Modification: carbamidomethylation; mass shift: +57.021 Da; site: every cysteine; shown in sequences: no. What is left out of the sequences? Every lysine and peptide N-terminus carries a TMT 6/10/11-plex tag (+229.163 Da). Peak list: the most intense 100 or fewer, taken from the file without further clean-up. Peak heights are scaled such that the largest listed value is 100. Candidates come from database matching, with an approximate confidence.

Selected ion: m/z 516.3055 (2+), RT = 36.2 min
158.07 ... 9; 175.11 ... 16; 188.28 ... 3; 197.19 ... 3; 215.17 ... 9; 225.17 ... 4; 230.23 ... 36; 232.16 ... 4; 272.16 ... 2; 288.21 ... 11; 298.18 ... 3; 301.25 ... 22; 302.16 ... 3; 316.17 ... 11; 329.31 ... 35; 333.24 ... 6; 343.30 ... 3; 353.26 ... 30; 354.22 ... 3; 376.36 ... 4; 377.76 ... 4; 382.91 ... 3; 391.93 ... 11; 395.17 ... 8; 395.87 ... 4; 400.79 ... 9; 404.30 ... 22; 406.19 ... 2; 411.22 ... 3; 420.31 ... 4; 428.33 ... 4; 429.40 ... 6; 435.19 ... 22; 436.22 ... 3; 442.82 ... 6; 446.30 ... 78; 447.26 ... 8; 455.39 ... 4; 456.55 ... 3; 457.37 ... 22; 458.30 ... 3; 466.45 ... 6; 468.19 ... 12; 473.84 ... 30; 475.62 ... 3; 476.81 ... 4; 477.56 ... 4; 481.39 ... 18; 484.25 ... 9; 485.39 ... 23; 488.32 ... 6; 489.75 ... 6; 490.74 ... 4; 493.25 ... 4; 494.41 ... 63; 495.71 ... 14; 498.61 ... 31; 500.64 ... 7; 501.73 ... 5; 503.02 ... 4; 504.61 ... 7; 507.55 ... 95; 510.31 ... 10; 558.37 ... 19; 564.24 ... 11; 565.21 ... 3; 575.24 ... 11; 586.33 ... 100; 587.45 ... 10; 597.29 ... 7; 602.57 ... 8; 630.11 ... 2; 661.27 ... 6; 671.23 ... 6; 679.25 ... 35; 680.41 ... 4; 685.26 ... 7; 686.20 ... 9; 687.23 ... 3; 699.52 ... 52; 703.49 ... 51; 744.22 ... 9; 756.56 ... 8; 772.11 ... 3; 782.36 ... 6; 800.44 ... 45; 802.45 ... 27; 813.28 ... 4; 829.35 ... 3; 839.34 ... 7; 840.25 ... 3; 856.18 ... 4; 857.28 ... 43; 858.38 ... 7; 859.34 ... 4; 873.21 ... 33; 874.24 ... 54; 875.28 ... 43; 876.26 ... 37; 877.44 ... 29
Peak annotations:
y1	175.11
y2	232.16
y3	333.24
y4	446.30
y5	575.24
y5++	288.21
y6	703.49
b1	329.31
b2	457.37
b3	586.33
b4	699.52
b5	800.44
y1-NH3	158.07
y3-NH3	316.17
y4-H2O	428.33
a1	301.25
a3 or y5-NH3	558.37
precursor-H2O++	507.55
y4 M+1	447.26
b2 M+1	458.30
b3 M+1	587.45
Candidate: VQELTGR (confidence 99%)
Modifications: only the fixed ones | Elemental formula: C41[13C]4H79N12[15N]O14 | Monoisotopic mass: 1030.5974 Da | Error: -0.9 ppm | Cleavages seen: 6 of 6 | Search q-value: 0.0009 | Source protein: UDP-glucose 4-epimerase (GALE, Q14376) | Order not fixed by the main ion series: none

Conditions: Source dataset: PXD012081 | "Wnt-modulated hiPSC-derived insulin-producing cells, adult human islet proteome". Sample: Homo sapiens. The study tests whether modulating Wnt signalling (WNT3A, WNT4, WNT5A, WNT5B, WNT5A plus WNT5B, or the tankyrase inhibitor G007-LK) helps hiPSC-derived stage 7 insulin-producing cells mature toward adult human islets. Cells from three hiPSC lines at stages S6, S7 day 7, S7 day 14 and Wnt-modulated S7 cells, together with pooled adult human islets, were compared by TMT 11-plex global proteomics. Each LC-MS run is one basic-pH fraction of a multiplexed pool, so each run holds all conditions. Conditions of this sample: run type: fraction series; material: hiPSC-derived pancreatic endocrine cells and adult pancreatic islets (mixed in TMT pool); extract: basic pH reversed-phase peptide fraction. The peptides result from digestion with trypsin. Spectra were recorded on Orbitrap Fusion using CID fragmentation. The fragment scans are low resolution (about ±0.5 m/z).